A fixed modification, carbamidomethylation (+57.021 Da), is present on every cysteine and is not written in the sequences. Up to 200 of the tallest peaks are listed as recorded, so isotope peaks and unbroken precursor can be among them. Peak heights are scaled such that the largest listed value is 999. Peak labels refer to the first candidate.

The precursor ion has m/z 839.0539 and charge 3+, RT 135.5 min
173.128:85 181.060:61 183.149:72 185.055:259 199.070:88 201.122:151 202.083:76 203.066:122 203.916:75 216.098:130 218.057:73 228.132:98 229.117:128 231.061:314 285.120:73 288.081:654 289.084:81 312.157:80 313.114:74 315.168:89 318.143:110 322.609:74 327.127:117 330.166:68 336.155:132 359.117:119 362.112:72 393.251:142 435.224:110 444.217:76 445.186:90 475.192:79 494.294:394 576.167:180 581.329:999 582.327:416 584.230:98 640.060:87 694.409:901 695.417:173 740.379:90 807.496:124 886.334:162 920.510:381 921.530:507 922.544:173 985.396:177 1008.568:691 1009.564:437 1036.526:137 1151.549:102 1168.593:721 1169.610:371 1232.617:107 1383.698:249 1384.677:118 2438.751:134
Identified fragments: 393.251 [y3], 494.294 [y4], 581.329 [y5], 694.409 [y6], 807.496 [y7], 921.530 [y8], 1008.568 [y9], 1168.593 [y10], 1383.698 [y12], 231.061 [b2], 288.081 [b3], 359.117 [b4], 576.167 [b6], 1151.549 [y10-NH3], 886.334 [b9-H2O], 985.396 [b10-H2O], 203.066 [a2], 173.128 [int. TV-CO], 201.122 [int. TV], 202.083 [int. SN], 216.098 [int. SQ], 218.057 [int. GC], 228.132 [int. VQ], 229.117 [int. VE], 312.157 [int. TVE-H2O], 318.143 [int. STF-H2O], 330.166 [int. TVE], 336.155 [int. STF], 362.112 [int. CSN], 435.224 [int. STFV], 445.186 [int. GCVQ], 475.192 [int. CSNL], 289.084 [b3 13C], 582.327 [y5 13C], 695.417 [y6 13C], 1009.564 [y9 13C]
Best candidate: DDGAGCVQTVESQCSNLISTFVK
Probability correct: 0.99
Modified residues: only the fixed ones; Mass error: +1.3 ppm; Intensity explained: 77%; From protein: Inactive rhomboid protein 2 (MEDL_40396, A0A8S3T0R8); Species: Mytilus edulis; Precursor neutral mass: 2514.140 Da; Residues whose order the peaks leave open: G5-C6, V7-E11, S12-Q13, F21-K23

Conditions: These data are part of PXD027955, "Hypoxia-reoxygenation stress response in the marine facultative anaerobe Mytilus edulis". Species sampled: Mytilus edulis. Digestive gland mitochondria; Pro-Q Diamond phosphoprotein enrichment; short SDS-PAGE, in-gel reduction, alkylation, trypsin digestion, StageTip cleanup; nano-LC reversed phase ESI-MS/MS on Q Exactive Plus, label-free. Sample conditions: material: digestive gland mitochondria; extract: phosphoprotein enrichment; treatment: normoxic control. Proteins were subjected to digestion with trypsin.